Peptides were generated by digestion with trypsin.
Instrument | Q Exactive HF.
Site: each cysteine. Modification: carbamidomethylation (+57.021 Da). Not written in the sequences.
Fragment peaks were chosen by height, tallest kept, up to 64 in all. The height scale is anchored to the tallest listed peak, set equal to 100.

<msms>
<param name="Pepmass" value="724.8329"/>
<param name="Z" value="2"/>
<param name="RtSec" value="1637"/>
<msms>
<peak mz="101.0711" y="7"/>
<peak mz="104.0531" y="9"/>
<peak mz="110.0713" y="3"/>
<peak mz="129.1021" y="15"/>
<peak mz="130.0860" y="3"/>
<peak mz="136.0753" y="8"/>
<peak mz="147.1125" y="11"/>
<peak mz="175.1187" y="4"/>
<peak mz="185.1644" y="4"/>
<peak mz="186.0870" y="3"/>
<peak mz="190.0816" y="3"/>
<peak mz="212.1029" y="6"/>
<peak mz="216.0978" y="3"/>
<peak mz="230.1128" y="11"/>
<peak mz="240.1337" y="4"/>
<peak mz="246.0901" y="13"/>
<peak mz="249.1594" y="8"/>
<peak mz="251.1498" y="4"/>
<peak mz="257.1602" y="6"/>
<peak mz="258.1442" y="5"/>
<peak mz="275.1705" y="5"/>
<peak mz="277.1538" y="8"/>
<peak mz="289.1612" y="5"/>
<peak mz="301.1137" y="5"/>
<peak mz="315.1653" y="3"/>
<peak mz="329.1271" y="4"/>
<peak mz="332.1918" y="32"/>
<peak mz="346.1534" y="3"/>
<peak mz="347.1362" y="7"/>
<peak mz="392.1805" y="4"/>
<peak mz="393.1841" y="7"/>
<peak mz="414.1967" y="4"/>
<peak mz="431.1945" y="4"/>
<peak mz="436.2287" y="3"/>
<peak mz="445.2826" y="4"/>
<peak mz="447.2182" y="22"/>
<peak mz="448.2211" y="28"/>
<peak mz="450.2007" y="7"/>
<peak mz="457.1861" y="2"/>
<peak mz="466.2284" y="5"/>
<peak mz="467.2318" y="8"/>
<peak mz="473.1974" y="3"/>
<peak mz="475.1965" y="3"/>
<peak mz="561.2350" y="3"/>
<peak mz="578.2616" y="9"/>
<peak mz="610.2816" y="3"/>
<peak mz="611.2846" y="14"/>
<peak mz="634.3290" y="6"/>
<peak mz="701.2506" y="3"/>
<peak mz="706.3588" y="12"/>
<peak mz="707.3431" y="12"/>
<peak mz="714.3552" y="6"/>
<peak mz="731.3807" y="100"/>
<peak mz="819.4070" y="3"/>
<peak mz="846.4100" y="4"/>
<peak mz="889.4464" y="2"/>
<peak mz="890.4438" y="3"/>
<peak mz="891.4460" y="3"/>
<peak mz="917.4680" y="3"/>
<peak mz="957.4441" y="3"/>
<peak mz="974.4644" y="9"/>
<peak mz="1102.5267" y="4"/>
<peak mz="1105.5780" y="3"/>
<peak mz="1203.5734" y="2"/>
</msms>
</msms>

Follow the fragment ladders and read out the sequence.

The uncharged mass of the precursor at m/z 724.8329 (2+) is 1447.651 Da.

With water plus a proton (19.018) as the starting point, the y ladder from the C-terminus reads:
y1 175.1187: +156.1009 = R
y2 289.1612: +114.0425 = N
y3 436.2287: +147.0675 = F
y5 634.3290: +198.1003 = maybe P + T; order not shown
y6 731.3807: +97.0517 = P
y7 846.4100: +115.0293 = D
y8 974.4644: +128.0544 = Q
y9 1102.5267: +128.0623 = Q
y10 1203.5734: +101.0467 = T
Spacing between the final y ion and MH+: 245.09 = maybe M + N; order not shown

b ions in order from the N-terminus, measured from a proton (1.007):
b2 246.0901: +245.0828 = maybe M + N; order not shown
b3 347.1362: +101.0461 = T
b4 475.1965: +128.0603 = Q

Result: (245.0828 Da)TQQDP(198.1003 Da)FNR, incomplete where a mass is shown.

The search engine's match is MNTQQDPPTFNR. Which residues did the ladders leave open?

245.0828: MN, 245.083 by calculation
198.1003: PT, 198.100 by calculation
The peptide's calculated mass is 1447.651 Da.

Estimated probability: 0.99
Peak labels: 175.1187 y1; 289.1612 y2; 436.2287 y3; 634.3290 y5; 731.3807 y6; 846.4100 y7; 974.4644 y8; 1102.5267 y9; 1203.5734 y10; 246.0901 b2; 347.1362 b3; 475.1965 b4; 714.3552 y6-17; 957.4441 y8-17; 329.1271 b3-18; 457.1861 b4-18; 701.2506 b6-17; 473.1974 int(TQQD); 101.0711 immonium Q; 104.0531 immonium M